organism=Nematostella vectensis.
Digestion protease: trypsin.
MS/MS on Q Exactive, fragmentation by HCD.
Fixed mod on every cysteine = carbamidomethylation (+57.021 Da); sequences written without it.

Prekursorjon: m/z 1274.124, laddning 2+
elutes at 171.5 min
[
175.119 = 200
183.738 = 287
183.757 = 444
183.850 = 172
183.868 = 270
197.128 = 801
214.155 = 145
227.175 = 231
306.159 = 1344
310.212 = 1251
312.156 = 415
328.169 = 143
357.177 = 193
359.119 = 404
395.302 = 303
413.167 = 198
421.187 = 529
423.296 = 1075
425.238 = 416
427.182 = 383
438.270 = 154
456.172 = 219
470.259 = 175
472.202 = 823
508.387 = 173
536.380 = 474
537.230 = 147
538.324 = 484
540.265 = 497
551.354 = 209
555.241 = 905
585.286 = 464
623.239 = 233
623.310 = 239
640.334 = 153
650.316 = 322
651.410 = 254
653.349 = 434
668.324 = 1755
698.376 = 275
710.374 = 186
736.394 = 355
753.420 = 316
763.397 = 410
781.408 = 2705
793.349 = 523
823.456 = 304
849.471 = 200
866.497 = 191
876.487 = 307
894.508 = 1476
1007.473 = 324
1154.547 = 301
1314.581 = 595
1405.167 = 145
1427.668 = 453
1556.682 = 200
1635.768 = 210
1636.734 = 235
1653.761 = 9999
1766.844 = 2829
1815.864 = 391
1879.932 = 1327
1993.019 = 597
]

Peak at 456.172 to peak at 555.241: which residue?
The spacing of 99.069 matches valine (V), whose residue mass is 99.068.

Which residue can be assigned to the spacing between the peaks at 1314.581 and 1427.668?
The interval measures 113.087 and matches leucine or isoleucine (L/I), residue mass 113.084.

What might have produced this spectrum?
- GADDPVLLLPELCFLTGLSDDMR: 99%

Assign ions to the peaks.
y1 175.119; y2 306.159; y3 421.187; y5 623.239; y7 793.349; y9 1007.473; y10 1154.547; y11 1314.581; y12 1427.668; y14 1653.761; y15 1766.844; y16 1879.932; y17 1993.019; b4 359.119; b5 456.172; b6 555.241; b7 668.324; b8 781.408; y14-NH3 1636.734; b6-H2O 537.230; b7-H2O 650.316; b8-H2O 763.397; b9-H2O 876.487; a7 640.334; int PV 197.128; int LL 227.175; int PVL 310.212; int DPV 312.156; int PVLL 423.296; int DPVL 425.238; int DDPV 427.182; int PVLLL 536.380

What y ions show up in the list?
y1, y2, y3, y5, y7, y9, y10, y11, y12, y14, y15, y16 and y17.

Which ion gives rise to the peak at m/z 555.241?
Assignment for m/z 555.241: b6, i.e. the first 6 residues (GADDPV), charge 1+.

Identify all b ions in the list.
b4, b5, b6, b7 and b8.

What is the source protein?
Piwi1 (A0A286RTH9), residues 383 to 405 (shared; other genes: 1).